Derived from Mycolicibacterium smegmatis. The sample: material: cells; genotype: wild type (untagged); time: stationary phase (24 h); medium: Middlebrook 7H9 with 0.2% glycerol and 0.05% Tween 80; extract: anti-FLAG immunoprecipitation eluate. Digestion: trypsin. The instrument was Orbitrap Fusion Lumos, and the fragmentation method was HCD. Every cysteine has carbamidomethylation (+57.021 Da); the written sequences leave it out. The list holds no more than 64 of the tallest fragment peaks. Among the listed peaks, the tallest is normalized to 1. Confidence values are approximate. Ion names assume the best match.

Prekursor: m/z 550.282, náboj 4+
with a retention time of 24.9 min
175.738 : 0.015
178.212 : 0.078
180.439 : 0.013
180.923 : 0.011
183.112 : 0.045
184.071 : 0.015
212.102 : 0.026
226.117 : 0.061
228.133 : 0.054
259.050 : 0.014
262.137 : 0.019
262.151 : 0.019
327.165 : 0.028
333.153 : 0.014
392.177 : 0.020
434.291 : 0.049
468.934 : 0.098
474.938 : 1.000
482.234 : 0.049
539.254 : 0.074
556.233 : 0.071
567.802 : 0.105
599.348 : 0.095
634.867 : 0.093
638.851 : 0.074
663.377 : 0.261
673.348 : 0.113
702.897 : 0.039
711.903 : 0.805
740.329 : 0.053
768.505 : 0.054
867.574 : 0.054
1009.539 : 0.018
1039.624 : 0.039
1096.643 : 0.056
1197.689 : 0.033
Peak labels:
- y2, 262.151
- y7-H2O 2+, 333.153
- y4, 482.234
- y5, 539.254
- b10 2+, 567.802
- b12 2+, 673.348
- y8, 740.329
Interpretation: LGDRLSIHNQPNLGGSGGYSR (highly likely)
Calculated monoisotopic mass: 2197.0988 Da
Intensity explained: 12%
Backbone bonds with an ion: 6 of 20
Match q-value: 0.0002
Protein match: Galactofuranosyltransferase GlfT2 (glfT2, A0R628)
Protein positions: 229-249